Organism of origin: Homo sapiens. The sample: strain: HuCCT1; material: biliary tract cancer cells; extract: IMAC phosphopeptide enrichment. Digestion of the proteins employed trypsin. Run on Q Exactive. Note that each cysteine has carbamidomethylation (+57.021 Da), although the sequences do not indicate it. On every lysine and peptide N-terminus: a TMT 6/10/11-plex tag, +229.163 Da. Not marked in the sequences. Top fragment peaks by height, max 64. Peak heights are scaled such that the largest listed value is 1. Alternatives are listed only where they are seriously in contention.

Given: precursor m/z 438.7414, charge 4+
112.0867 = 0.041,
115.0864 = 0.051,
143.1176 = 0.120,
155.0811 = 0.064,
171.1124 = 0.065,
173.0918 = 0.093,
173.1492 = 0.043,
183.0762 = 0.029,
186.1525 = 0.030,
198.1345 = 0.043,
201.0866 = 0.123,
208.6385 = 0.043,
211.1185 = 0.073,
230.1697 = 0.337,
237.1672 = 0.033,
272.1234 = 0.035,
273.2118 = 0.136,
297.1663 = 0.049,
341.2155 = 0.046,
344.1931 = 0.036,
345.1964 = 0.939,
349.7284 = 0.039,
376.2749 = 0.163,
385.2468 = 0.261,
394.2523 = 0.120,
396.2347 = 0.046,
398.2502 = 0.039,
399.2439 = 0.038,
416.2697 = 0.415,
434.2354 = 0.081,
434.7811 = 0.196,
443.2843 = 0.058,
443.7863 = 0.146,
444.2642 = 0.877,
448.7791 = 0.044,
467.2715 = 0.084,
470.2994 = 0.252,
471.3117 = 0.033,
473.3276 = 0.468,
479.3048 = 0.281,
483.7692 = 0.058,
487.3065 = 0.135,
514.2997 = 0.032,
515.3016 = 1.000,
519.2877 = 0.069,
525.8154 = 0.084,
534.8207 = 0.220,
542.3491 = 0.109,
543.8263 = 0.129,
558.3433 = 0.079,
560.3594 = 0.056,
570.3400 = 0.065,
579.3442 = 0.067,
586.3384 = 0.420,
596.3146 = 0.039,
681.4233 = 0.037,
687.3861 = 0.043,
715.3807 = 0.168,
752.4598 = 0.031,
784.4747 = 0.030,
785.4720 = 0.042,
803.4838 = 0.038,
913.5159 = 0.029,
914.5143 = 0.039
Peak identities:
- 376.2749: y1 +K
- 473.3276: y2 +P
- 237.1672: y2^2
- 434.2354: y5^2 +ARS[Phospho]
- 483.7692: y6^2 +V
- 519.2877: y7^2 +A
- 345.1964: b1 +D
- 444.2642: b2 +V
- 515.3016: b3 +A
- 586.3384: b4 +A
- 715.3807: b5 +E
- 542.3491: y3-H3PO4
- 349.7284: y4-H3PO4^2
- 385.2468: y5-H3PO4^2
- 434.7811: y6-H3PO4^2
- 470.2994: y7-H3PO4^2
- 534.8207: y8-H3PO4^2
- 570.3400: y9-H3PO4^2
- 416.2697: a2
- 487.3065: a3
- 558.3433: a4
- 687.3861: a5
- 143.1176: internal VA-CO
- 171.1124: internal VA
- 173.0918: internal AE-CO
- 183.0762: internal AE-H2O
- 201.0866: internal AE
- 272.1234: internal AAE
- 398.2502: internal AVAR
- 112.0867: imm R-NH3
- 230.1697: intact tag
Best match: DVAAEAVARS[Phospho]PK
Certainty: 0.99
Mods: phosphorylation on S10
Precursor error: -1.1 ppm
Intensity explained: 77%
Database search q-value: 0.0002